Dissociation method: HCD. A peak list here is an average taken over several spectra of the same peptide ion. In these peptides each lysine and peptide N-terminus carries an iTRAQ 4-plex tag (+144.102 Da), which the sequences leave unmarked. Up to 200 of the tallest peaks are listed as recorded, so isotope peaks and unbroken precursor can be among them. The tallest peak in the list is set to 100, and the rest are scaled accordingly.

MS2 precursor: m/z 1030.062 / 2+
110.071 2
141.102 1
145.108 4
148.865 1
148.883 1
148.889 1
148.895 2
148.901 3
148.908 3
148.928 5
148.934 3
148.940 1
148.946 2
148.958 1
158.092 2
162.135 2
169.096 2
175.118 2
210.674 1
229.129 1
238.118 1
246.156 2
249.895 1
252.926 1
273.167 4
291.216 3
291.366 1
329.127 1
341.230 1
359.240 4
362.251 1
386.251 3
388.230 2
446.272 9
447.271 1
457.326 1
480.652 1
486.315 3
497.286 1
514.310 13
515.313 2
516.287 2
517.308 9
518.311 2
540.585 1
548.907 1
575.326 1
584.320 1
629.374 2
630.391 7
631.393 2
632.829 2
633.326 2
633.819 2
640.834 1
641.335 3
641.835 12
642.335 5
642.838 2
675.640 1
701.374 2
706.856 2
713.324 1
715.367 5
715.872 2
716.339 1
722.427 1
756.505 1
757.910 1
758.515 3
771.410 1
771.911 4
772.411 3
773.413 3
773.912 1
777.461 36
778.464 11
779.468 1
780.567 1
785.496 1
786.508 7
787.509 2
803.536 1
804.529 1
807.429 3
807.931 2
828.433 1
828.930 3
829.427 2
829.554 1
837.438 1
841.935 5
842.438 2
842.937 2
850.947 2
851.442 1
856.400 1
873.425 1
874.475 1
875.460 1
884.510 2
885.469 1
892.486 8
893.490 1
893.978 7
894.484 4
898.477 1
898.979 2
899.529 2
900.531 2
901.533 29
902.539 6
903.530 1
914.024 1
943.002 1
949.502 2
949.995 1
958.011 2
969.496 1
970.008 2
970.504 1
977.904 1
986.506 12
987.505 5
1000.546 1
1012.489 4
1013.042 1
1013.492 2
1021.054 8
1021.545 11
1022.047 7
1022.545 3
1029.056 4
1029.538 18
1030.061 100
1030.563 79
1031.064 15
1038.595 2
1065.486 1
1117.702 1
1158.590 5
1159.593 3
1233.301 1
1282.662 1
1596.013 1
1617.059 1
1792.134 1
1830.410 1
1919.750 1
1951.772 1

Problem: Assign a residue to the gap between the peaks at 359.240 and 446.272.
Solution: The gap comes to 87.032. The residue that fits is serine (S), residue mass 87.032.

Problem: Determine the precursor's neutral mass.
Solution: M = (m/z − 1.00728) × 2 = 2058.109 Da.

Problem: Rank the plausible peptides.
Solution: QLQKDHEDFLASLAR
Assignment confidence: very high, 99%

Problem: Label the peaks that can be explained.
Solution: {"110.071": "imm(H)", "145.108": "whole tag", "158.092": "y1-17", "175.118": "y1", "229.129": "y2-17", "246.156": "y2", "273.167": "b1", "341.230": "y3-18", "359.240": "y3", "386.251": "b2", "388.230": "int KD", "446.272": "y4", "447.271": "y4 iso1", "486.315": "a3", "497.286": "b3-17", "514.310": "b3", "515.313": "b3 iso1", "516.287": "int QKD", "517.308": "y5", "518.311": "y5 iso1", "584.320": "b7^2+", "629.374": "int LQKD", "630.391": "y6", "631.393": "y6 iso1", "632.829": "b8-18^2+", "633.326": "b8-18^2+ iso1", "633.819": "b8-18^2+ iso2", "641.835": "b8^2+", "642.335": "b8^2+ iso1", "642.838": "b8^2+ iso2", "706.856": "b9-17^2+", "715.367": "b9^2+", "715.872": "b9^2+ iso1", "758.515": "a4", "771.911": "b10^2+", "772.411": "b10^2+ iso1", "773.413": "y12^2+", "773.912": "y12^2+ iso1", "777.461": "y7", "778.464": "y7 iso1", "779.468": "y7 iso2", "786.508": "b4", "787.509": "b4 iso1", "807.429": "b11^2+", "807.931": "b11^2+ iso1", "828.433": "y13-18^2+", "828.930": "y13-17^2+", "829.427": "y13-17^2+ iso1", "837.438": "y13^2+", "841.935": "b12-18^2+", "842.438": "b12-18^2+ iso1", "842.937": "b12-18^2+ iso2", "850.947": "b12^2+", "851.442": "b12^2+ iso1", "874.475": "y8-18", "875.460": "y8-17", "884.510": "b5-17", "885.469": "y14-17^2+", "892.486": "y8", "893.490": "y8 iso1", "893.978": "y14^2+", "894.484": "y14^2+ iso1", "898.477": "b13-18^2+", "898.979": "b13-17^2+", "901.533": "b5", "902.539": "b5 iso1", "903.530": "b5 iso2", "943.002": "b14^2+", "1021.054": "precursor-18^2+", "1021.545": "precursor-18^2+ iso1", "1022.047": "precursor-18^2+ iso2", "1022.545": "precursor-18^2+ iso3", "1030.061": "precursor^2+", "1030.563": "precursor^2+ iso1", "1031.064": "precursor^2+ iso2", "1038.595": "b6", "1158.590": "y10", "1159.593": "y10 iso1", "1282.662": "b8"}

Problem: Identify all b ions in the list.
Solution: b1, b2, b3, b4, b5, b6, b7, b8, b9, b10, b11, b12 and b14.

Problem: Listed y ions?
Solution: y1, y2, y3, y4, y5, y6, y7, y8, y10, y12, y13 and y14.

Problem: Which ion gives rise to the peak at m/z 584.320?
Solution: The ion b7^2+ accounts for m/z 584.320: the first 7 residues (QLQKDHE), charge 2+.